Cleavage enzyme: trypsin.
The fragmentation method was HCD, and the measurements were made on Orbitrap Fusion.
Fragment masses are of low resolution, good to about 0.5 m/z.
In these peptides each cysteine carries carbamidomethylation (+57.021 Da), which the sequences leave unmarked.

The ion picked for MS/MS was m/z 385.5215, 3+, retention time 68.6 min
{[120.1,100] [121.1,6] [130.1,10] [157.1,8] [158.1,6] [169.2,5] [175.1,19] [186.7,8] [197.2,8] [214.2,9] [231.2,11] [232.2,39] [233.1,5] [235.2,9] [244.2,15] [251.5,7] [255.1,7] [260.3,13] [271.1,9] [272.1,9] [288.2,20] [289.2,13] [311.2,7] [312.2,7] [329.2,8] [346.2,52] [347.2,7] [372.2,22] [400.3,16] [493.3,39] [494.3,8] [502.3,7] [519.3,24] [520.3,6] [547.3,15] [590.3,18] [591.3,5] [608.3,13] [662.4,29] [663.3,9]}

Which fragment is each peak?
- y1, 175.1
- y2, 289.2
- y3, 346.2
- y4, 493.3
- y5, 608.3
- b2, 214.2
- b3, 400.3
- b4, 547.3
- b5, 662.4
- y1-18, 157.1
- y2-18, 271.1
- y3-17, 329.2
- y5-18, 590.3
- b2-17, 197.2
- a3, 372.2
- imm. F, 120.1
- y4+i, 494.3
- b5+i, 663.3

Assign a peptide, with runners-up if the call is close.
RGWFDFGNR
Confidence in the match: high, 99%
Not ruled out: none

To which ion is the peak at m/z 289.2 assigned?
The m/z 289.2 peak is y2, meaning the last 2 residues (NR), charge 1+.

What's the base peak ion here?
m/z 120.1 is labelled imm. F, which refers to the immonium ion of phenylalanine.

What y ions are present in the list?
y1, y2, y3, y4 and y5.